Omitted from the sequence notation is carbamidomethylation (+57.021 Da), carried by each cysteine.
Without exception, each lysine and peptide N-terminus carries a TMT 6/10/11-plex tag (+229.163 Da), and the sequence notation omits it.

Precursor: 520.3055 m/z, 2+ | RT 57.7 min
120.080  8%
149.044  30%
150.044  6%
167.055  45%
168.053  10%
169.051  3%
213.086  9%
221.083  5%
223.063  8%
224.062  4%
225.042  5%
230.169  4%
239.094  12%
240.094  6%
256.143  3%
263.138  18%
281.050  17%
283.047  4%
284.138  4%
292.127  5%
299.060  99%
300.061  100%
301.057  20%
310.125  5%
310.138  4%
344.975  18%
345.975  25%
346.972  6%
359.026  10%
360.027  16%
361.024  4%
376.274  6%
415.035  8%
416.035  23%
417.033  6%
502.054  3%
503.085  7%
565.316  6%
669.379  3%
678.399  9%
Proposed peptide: TAYLVPF - very low, 30%; none of these - moderate, 70%
Fragment ions:
m/z 263.14: y(2)
m/z 565.32: b(3)
m/z 678.40: b(4)
m/z 120.08: immonium F
m/z 230.17: whole tag

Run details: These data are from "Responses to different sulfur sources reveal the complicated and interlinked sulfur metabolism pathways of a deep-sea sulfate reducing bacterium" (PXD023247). Sample origin: Oceanidesulfovibrio marinus. Sample conditions: run type: fraction series; strain: CS1; material: cells. The proteins underwent trypsin digestion. Instrument used: Q Exactive Plus. Fragmentation used: HCD.